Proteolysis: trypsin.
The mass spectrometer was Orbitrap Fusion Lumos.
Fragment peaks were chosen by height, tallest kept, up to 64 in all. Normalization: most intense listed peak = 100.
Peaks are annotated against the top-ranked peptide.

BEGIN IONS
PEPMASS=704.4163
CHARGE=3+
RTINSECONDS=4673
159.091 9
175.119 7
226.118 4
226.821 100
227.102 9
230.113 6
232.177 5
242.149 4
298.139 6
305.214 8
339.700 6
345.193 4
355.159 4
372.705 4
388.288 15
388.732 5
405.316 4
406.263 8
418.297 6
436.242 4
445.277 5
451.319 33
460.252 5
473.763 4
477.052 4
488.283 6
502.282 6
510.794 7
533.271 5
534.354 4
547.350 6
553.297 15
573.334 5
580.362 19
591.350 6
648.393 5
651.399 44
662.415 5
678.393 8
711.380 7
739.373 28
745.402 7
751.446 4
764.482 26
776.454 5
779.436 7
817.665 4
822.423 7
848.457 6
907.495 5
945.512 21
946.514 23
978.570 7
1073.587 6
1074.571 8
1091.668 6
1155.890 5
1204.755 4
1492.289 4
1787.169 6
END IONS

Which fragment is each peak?
y1 = 451.319, y2 = 580.362, y3 = 651.399, y4 = 764.482, y6 = 978.570, y7 = 1091.668, y8 = 1204.755, b3 = 678.393, b3(2+) = 339.700, b4 = 779.436, b5 = 907.495, b6(2+) = 510.794, b6-NH3(2+) = 502.282, a4 = 751.446, internal K(tmtpro)TQ = 662.415, internal NK(tmtpro)TQ = 776.454, whole tag = 305.214

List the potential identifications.
MNK(tmtpro)TQLIDVIAEK(tmtpro)
Estimated confidence: near certain, 99%
Next best: none found

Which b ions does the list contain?
b3, b4, b5 and b6.

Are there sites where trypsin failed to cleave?
1 (after K3).

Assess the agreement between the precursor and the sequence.
Expected m/z 704.4178; deviation -2.2 ppm.

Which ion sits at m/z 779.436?
That's b4 at m/z 779.436, in other words the first 4 residues (MNKT), charge 1+.